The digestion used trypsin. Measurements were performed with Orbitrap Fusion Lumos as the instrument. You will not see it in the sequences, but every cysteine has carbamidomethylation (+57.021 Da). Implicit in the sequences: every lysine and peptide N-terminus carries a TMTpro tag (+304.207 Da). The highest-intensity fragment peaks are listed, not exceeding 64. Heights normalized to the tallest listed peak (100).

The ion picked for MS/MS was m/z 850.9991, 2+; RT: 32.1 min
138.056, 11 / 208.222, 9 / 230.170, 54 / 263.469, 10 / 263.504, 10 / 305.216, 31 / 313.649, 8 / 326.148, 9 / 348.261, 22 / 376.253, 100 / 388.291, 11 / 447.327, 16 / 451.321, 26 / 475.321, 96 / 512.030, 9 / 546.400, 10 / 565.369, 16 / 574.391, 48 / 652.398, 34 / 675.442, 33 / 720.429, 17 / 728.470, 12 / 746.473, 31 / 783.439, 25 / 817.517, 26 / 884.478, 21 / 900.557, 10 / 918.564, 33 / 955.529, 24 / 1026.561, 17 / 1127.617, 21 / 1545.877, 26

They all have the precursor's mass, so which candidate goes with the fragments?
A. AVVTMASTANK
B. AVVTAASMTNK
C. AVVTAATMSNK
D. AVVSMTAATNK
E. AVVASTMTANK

Answer: C

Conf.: very high
Fragment annotation: y1 451.321 | y2 565.369 | y3 652.398 | y4 783.439 | y5 884.478 | y6 955.529 | y7 1026.561 | y8 1127.617 | b1 376.253 | b2 475.321 | b3 574.391 | b4 675.442 | b5 746.473 | b6 817.517 | b7 918.564 | b5-H2O 728.470 | b7-H2O 900.557 | a1 348.261 | a2 447.327 | a3 546.400 | tag ion 305.216